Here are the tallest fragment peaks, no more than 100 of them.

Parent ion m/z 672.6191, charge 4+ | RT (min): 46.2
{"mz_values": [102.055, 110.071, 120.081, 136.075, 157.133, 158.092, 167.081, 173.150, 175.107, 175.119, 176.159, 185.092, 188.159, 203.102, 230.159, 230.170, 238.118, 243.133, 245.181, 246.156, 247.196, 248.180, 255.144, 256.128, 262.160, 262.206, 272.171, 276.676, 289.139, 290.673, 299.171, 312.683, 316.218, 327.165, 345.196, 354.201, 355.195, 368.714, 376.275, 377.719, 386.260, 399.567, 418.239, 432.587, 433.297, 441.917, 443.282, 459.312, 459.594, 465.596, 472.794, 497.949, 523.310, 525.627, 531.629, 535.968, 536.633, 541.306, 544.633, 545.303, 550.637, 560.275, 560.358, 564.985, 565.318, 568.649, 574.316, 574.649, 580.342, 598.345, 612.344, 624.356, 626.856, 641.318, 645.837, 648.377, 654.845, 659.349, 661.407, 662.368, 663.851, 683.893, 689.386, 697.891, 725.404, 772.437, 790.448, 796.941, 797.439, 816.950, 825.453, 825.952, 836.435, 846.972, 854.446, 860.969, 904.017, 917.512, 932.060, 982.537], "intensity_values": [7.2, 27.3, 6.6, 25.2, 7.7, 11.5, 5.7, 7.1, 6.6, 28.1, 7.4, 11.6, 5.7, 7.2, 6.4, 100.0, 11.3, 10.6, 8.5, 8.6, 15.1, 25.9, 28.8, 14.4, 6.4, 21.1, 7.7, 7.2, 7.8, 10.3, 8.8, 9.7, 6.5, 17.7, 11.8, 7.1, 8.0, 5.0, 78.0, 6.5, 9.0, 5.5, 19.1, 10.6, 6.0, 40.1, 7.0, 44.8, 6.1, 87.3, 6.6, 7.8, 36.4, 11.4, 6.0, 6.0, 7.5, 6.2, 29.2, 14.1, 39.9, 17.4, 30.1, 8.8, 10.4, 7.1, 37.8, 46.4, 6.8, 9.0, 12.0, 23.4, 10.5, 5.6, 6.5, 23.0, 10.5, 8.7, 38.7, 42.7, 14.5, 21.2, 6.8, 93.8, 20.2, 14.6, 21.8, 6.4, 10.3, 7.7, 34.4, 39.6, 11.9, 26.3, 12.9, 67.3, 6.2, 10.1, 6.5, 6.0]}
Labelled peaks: 230.170 = cleaved tag | 697.891 = b10^2+ | 465.596 = b10^3+ | 376.275 = y1 | 860.969 = b14^2+ | 574.649 = b14^3+ 13C | 459.312 = y2-64 | 662.368 = b9^2+ | 441.917 = b9^3+ | 550.637 = b13^3+ | 825.952 = b13^2+ 13C | 661.407 = y4-64 | 574.316 = b14^3+ | 523.310 = y2 | 825.453 = b13^2+ | 560.358 = y3-64 | 110.071 = imm. H | 624.356 = y3 | 790.448 = y5-64 | 725.404 = y4 | 418.239 = b8^3+ | 327.165 = int(APTG) | 256.128 = int(PTG) | 854.446 = y5 | 836.435 = y5-18 | 185.092 = int(TT-18) | 238.118 = int(PTG-18) | 243.133 = int(IE) | 626.856 = b8^2+ | 290.673 = b4^2+ | 797.439 = b12^2+ 13C | 917.512 = b15^2+ | 312.683 = y3^2+ | 386.260 = b2 | 598.345 = b7^2+ | 355.195 = b5^2+ | 497.949 = b11^3+ | 102.055 = imm. E | 203.102 = int(TT) | 354.201 = y4-18^2+ | 443.282 = b3 | 580.342 = b4 | 175.107 = int(TT-28) | 796.941 = b12^2+ | 262.160 = y2^2+ | 230.159 = y2-64^2+ | 531.629 = b12^3+
What it could be:
* (tmt)-GVGHEEK(tmt)GAAPTGAIETTM(ox)K(tmt) (99%)
Molecular formula: C107[13C]12H198N27[15N]3O37S | Calculated mass: 2686.4569 Da | Mass error: -3.6 ppm | Share of listed intensity explained: 67% | Backbone bonds with an ion: 17 of 19 | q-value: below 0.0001 | Protein's organism: Mus musculus | Measured neutral mass: 2686.447 Da | Order not fixed by the main ion series: G1-V2, E6-K7

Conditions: Sample species: Mus musculus. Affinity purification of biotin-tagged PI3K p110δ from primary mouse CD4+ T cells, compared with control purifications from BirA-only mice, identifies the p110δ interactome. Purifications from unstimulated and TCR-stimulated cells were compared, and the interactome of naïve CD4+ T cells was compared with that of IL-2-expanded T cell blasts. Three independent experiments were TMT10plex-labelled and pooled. The sample: material: CD4+ T cell blasts; extract: streptavidin affinity purification; mixed: p110δ-AviTag vs control pull-down, unstimulated vs TCR-stimulated. Cleavage enzyme: trypsin. Measured on Q Exactive Plus (HCD).